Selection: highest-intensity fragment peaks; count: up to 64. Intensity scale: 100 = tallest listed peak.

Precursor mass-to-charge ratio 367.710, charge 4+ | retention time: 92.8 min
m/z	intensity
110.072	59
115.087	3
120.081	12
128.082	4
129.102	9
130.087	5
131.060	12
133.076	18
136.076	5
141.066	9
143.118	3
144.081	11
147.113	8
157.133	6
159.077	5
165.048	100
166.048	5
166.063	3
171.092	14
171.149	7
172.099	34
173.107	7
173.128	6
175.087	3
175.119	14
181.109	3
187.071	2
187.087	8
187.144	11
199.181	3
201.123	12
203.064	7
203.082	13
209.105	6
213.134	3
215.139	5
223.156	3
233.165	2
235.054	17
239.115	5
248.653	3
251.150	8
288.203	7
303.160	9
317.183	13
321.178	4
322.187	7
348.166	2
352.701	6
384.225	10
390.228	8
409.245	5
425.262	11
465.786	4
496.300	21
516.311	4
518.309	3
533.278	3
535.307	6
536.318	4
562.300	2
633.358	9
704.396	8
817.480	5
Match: ADLHTILAHAHLR - very high
Formula: C65H106N22O17; Calculated mass: 1466.8106 Da; Explained intensity: 31%; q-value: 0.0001; Source protein: MICOS complex subunit MIC60-2 (immt-2, Q9XXN2); Residues: 313-325; Observed mass: 1466.811 Da; Stretches of unproven order: A1-D2
Fragment assignments: 175.12 y1, 288.20 y2, 425.26 y3, 213.13 y3^2+, 496.30 y4, 248.65 y4^2+, 633.36 y5, 317.18 y5^2+, 704.40 y6, 352.70 y6^2+, 817.48 y7, 409.25 y7^2+, 465.79 y8^2+, 516.31 y9^2+, 390.23 y10^3+, 187.07 b2, 159.08 a2, 322.19 LAH internal, 110.07 H immonium

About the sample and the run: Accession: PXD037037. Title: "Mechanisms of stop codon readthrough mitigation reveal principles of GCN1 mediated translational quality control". Species listed for the study: Caenorhabditis elegans and Homo sapiens. Digest: trypsin. Data were collected with HCD fragmentation on Q Exactive HF.